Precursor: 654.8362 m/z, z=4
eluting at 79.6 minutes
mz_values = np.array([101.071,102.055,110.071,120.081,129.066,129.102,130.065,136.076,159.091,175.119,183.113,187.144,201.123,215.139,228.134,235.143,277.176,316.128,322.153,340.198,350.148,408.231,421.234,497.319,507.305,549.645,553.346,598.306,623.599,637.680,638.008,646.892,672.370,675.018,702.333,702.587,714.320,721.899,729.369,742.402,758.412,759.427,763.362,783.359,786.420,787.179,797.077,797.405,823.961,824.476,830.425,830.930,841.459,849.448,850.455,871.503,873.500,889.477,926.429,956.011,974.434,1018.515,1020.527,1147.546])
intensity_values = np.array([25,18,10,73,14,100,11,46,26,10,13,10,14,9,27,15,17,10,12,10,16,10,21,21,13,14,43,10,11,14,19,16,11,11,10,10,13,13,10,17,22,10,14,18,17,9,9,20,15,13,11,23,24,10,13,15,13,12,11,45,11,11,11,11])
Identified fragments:
y1-H2O: 129.10
F immonium: 120.08
Y immonium: 136.08
y16++: 956.01
b3: 228.13
W immonium: 159.09
a2: 101.07
y14-H2O++: 841.46
y4: 497.32
y19+++ 13C: 797.41
E immonium: 102.06
y13++: 786.42
y6: 742.40
y16+++: 637.68
b2: 129.07
y14++: 850.46
y7: 889.48
y9: 1147.55
y8: 1018.52
y17++: 1020.53
internal PNK: 340.20
y12-NH3++: 729.37
y19+++: 797.08
Proposed sequence: GAVYWEPNKPLTIEEFNMPRPK (99%)
Chemical formula: C121H182N30O33S | Calculated monoisotopic mass: 2615.3206 Da | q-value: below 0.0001 | Order not fixed by the main ion series: G1-A2, Y4-W5, P7-N8, P10-I13, N17-M18, P19-K22

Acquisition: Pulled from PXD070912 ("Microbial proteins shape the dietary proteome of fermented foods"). Sample details: material: tempeh; extract: SDS lysate, S-Trap tryptic peptides. The protease here was trypsin. Instrument and fragmentation method: Orbitrap Exploris 480, HCD.